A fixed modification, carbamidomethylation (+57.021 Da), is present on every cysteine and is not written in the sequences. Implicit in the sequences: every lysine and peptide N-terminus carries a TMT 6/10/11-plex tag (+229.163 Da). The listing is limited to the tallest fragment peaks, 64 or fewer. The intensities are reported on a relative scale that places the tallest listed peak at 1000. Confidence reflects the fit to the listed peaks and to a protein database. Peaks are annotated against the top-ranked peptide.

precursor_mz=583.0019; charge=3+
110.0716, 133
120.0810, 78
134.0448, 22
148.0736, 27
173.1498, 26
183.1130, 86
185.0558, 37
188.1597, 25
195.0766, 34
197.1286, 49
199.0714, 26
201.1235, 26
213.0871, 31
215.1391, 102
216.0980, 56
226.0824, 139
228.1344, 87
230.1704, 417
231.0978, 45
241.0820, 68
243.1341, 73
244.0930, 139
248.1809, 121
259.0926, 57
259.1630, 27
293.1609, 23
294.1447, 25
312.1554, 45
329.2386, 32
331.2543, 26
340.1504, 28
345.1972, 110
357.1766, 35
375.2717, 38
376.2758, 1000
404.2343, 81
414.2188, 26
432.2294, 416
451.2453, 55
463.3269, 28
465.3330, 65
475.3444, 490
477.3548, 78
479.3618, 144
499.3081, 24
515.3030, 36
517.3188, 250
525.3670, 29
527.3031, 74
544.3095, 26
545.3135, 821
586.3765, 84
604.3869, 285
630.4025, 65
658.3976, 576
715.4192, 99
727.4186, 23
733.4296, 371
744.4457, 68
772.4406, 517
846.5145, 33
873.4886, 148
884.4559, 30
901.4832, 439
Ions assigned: y1 +K = 376.28 | y2 +V = 475.34 | y3 +E = 604.39 | y4 +E = 733.43 | y5 +I = 846.51 | b1 +D = 345.20 | b2 +S = 432.23 | b3 +I = 545.31 | b4 +L = 658.40 | b5 +N = 772.44 | b6 +E = 901.48 | y3-H2O = 586.38 | y4-H2O = 715.42 | b2-H2O = 414.22 | b3-H2O = 527.30 | b6-NH3 = 884.46 | a2 = 404.23 | a3 = 517.32 | a4 = 630.40 | a5 = 744.45 | a6 = 873.49 | int. SI-H2O = 183.11 | int. SI = 201.12 | int. EI-CO = 215.14 | int. NE-CO = 216.10 | int. NE-H2O = 226.08 | int. LN = 228.13 | int. EE-CO = 231.10 | int. EE-H2O = 241.08 | int. EI = 243.13 | int. NE = 244.09 | int. EE = 259.09 | int. LNE = 357.18 | whole tag = 230.17
Possible sequences:
1. DSILNEIEEVK (prob. 99%)
PTMs: only the fixed ones
Chemical formula: C71[13C]8H133N15[15N]2O26
Calculated mass: 1745.9817 Da
Precursor mass error: +1.3 ppm
Intensity explained: 84%
Bond coverage: 10 of 10
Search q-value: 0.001

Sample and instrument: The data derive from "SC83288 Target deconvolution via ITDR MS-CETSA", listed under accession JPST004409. Sampled organism(s): Plasmodium falciparum. The sample: run type: fraction series; material: live cells; treatment: SC83288 dose series and vehicle (DMSO); thermal challenge temperature: 37 °C; TMT channels: 10-point SC83288 concentration range and DMSO; fraction: 8. Digestion of the proteins employed trypsin. Recorded with HCD fragmentation (instrument: Q Exactive).